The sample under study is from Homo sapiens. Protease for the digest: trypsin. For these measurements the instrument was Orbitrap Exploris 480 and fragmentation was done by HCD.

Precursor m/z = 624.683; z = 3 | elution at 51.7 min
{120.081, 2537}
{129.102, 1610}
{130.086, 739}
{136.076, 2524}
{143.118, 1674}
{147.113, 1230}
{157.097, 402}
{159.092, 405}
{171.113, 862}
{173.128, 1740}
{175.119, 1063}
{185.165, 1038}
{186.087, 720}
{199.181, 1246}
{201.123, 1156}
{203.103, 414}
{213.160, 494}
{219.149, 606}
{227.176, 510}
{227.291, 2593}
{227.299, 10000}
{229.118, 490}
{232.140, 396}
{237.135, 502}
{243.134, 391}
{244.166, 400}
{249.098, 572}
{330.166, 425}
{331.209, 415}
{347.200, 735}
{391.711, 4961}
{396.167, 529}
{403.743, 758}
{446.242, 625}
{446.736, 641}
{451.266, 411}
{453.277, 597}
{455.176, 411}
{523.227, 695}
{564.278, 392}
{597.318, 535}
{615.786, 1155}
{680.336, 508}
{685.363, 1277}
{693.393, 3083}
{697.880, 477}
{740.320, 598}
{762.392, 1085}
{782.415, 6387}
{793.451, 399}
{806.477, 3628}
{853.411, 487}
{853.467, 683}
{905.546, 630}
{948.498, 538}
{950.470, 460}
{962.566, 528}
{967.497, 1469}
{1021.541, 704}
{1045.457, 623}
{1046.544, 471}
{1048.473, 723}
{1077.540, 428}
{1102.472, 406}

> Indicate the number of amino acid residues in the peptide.
17 residues.

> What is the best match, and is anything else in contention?
1. HVTIIELVGQPPQEVGR (99%)

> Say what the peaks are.
y1 175.119, y2 232.140, y3 331.209, y6 685.363, y7 782.415, y7^2+ 391.711, y9 967.497, b2 237.135, b4 451.266, b6 693.393, b6^2+ 347.200, b7 806.477, b7^2+ 403.743, b8 905.546, b8^2+ 453.277, b9 962.566, y8-18^2+ 446.736, y9-17 950.470

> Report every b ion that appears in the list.
b2, b4, b6, b7, b8 and b9.

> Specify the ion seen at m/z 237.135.
Peak at m/z 237.135, assigned b2: the first 2 residues (HV), charge 1+.

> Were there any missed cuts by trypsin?
It has none.